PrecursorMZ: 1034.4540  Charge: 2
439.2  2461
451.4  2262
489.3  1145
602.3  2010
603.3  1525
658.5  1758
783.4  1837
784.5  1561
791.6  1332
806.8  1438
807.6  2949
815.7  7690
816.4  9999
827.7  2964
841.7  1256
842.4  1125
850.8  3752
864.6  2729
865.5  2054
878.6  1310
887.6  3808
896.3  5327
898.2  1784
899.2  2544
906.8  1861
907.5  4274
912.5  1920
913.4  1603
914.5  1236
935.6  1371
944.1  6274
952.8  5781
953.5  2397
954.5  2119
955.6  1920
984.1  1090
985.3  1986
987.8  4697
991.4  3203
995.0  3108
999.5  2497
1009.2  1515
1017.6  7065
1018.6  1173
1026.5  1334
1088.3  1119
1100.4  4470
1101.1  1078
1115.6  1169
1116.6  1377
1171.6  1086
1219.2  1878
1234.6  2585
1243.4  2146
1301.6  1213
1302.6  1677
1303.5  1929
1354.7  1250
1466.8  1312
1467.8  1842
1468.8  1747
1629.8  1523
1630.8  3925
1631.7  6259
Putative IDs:
1. (tmtpro)-SDFEENGSMDNVC(cam)LF (85%)
2. something else (15%)
Calculated mass: 2066.8886 Da
Error: +2.3 ppm
Share of listed intensity explained: 9%
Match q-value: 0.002
Organism: Rattus norvegicus
Order taken from the database: S1-E4, D10-V12, C13-F15
Peaks accounted for:
y3	439.2
b2-H2O	489.3
b4	783.4
y7	898.2
b5	912.5
y8	985.3
b6	1026.5
b9	1301.6
b12	1629.8

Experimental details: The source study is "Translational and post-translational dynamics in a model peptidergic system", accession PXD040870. The sample analysed here came from Rattus norvegicus. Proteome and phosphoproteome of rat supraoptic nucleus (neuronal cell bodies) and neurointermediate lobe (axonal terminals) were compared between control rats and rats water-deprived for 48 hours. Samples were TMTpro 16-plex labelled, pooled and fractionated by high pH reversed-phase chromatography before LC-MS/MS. Experimental condition: strain: Sprague Dawley; material: supraoptic nucleus (neuronal cell bodies); group: treatments mixed within TMT plex: control and 48 h water deprivation; fraction: 12. The sample was digested using trypsin. Precursors were fragmented using CID; instrument: Orbitrap Fusion Lumos. Fragments were measured at unit resolution, so match them within 0.5 m/z.